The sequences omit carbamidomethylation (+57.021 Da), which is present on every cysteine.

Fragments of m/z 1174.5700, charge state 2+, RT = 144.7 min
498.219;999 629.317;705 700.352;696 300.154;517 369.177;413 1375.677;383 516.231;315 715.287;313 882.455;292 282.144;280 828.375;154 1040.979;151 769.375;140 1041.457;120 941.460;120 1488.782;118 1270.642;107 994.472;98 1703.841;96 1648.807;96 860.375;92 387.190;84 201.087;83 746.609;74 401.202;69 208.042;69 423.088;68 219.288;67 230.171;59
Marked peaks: 201.087 b2, 282.144 b3-H2O, 300.154 b3, 369.177 b4-H2O, 387.190 b4, 401.202 int(SELA), 498.219 b5-H2O, 516.231 b5, 629.317 b6, 700.352 b7, 715.287 y6, 828.375 y7, 860.375 b8, 941.460 y8, 1375.677 y12, 1488.782 y13, 1648.807 y14
Proposed sequence: (ac)-ASVSELACIYSALILHDDEVT
Assignment confidence: firm, 99%
Mods: acetylation on the N-terminus
Monoisotopic mass: 2347.1253 Da
Error: +0.0 ppm
Explained intensity: 80%

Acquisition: The sample comes from Homo sapiens. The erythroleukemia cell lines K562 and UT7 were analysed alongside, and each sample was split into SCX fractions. Recorded for this sample: material: cord blood-derived erythroid cells; fraction: SCX fraction 2; method: Q Exactive, label-free. Spectra were acquired by HCD fragmentation.